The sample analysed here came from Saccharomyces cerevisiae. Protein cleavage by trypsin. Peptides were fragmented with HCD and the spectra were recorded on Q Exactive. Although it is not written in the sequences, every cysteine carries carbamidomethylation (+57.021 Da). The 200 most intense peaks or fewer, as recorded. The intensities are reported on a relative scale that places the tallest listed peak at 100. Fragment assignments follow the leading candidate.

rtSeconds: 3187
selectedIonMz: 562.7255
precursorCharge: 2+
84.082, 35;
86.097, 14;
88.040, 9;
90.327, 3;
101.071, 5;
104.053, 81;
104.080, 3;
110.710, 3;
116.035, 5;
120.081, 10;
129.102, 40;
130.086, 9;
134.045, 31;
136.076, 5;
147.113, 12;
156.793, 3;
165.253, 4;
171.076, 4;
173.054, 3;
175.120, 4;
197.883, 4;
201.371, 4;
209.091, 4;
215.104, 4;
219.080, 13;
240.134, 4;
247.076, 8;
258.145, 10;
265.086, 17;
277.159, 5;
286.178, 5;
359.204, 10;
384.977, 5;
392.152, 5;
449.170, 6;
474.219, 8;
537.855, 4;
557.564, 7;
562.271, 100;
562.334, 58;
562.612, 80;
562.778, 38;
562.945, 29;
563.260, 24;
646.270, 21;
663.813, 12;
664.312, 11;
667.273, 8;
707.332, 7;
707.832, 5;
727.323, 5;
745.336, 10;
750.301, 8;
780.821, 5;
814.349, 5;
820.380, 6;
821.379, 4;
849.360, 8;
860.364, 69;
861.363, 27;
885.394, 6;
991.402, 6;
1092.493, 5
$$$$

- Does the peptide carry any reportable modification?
  The answer is no.

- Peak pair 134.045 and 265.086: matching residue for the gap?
  Spacing 131.041 -> methionine (M), residue mass 131.040.

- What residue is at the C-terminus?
  Residue: aspartate (D).

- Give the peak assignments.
  104.053 -> immonium M | 860.364 -> b8 | 84.082 -> immonium K-NH3 | 134.045 -> y1 | 861.363 -> b8 M+1 | 646.270 -> b6 | 265.086 -> y2 | 745.336 -> b7 | 88.040 -> immonium D | 474.219 -> b4 | 247.076 -> y2-H2O | 991.402 -> b9 | 116.035 -> y1-H2O | 727.323 -> b7-H2O | 215.104 -> internal DV | 173.054 -> internal GD

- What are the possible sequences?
  KDTEGDVDMD
Certainty: 99%
Lower-ranked matches: nothing close

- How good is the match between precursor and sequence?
  The calculated m/z equals 562.7242; accordingly, the error equals +2.2 ppm.

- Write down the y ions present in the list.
  y1 and y2.